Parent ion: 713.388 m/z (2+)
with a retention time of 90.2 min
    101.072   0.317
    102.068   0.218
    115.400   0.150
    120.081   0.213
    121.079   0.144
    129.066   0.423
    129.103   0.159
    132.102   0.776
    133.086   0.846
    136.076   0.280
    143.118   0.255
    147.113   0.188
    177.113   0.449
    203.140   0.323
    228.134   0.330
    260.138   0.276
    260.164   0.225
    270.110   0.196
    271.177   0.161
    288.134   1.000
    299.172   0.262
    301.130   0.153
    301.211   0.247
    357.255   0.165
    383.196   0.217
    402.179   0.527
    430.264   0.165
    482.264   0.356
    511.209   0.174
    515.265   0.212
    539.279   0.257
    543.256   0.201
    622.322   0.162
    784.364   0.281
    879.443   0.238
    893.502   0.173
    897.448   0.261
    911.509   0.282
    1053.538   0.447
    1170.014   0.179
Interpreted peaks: 101.072 GA-CO internal | 129.066 GA internal | 132.102 y1+ | 203.140 y2+ | 228.134 NL internal | 260.138 a2+ | 260.164 y3+ | 270.110 PDG internal | 288.134 b2+ | 299.172 GIGA internal | 301.130 WN internal | 383.196 LPDG internal | 402.179 b3+ | 430.264 y5+ | 482.264 PDGLV internal | 515.265 b4+ | 539.279 PDGLVG internal | 784.364 b7+ | 879.443 b8-H2O+ | 893.502 y10-H2O+ | 897.448 b8+ | 911.509 y10+ | 1053.538 b10+
Potential peptides:
1. TWNLPDGLVGIGAL - 99%
Mods: none
Molecular formula: C66H104N16O19
Explained intensity: 65%
Cleavages seen: 10 of 13
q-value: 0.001
From protein: 6,7-dihydropteridine reductase (PBR_2298, D8DU33)
Protein positions: 137-150
Species: Segatella baroniae
Termini: one end was not made by the enzyme
Stretches of unproven order: T1-W2, P5-G7

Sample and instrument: In terms of species, the sample is from Segatella baroniae B14. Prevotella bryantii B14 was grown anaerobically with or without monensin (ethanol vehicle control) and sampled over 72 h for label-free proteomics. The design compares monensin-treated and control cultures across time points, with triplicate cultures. Sample details: strain: B14; material: cells; medium: M2-B. Proteins were cut into peptides with trypsin. Acquired on Q Exactive HF with HCD.